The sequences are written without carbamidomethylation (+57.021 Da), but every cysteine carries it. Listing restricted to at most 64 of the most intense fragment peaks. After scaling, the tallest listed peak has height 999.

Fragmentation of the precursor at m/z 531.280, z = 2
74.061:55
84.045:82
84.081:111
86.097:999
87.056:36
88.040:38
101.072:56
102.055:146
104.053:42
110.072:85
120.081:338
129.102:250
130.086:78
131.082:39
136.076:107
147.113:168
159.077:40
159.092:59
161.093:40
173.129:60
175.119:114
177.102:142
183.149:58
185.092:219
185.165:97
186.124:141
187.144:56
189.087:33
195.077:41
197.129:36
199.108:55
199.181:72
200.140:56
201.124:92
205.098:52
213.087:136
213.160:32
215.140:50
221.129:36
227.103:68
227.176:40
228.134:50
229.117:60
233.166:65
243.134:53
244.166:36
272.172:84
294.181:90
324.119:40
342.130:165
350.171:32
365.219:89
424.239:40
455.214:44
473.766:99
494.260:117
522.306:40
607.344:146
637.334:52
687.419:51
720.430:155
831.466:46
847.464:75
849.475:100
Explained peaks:
86.097 → Imm-L/I
120.081 → Imm-F
129.102 → y1-H2O
185.092 → a2
147.113 → y1
342.130 → b3
720.430 → y6
102.055 → Imm-E
607.344 → y5
213.087 → b2
494.260 → y4
84.081 → Imm-K-NH3
849.475 → y7
473.766 → y8++
294.181 → y2
365.219 → y3
84.045 → Imm-E-H2O
130.086 → y1-NH3
199.181 → int LI-CO
227.103 → int PE
199.108 → int PE-CO
243.134 → int EL
215.140 → int EL-CO
831.466 → y7-H2O
455.214 → b4
195.077 → b2-H2O
227.176 → int LI
324.119 → b3-H2O
88.040 → a1
Likeliest peptide: DPELIEAFK
Match confidence: 0.99
Modifications: none; Monoisotopic mass: 1060.5441 Da; Measured neutral mass: 1060.545 Da; Order taken from the database: none

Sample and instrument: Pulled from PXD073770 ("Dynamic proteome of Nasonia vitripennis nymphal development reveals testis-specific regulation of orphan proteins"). Taxon: Nasonia vitripennis. Digest: trypsin. These spectra were measured on Q Exactive HF.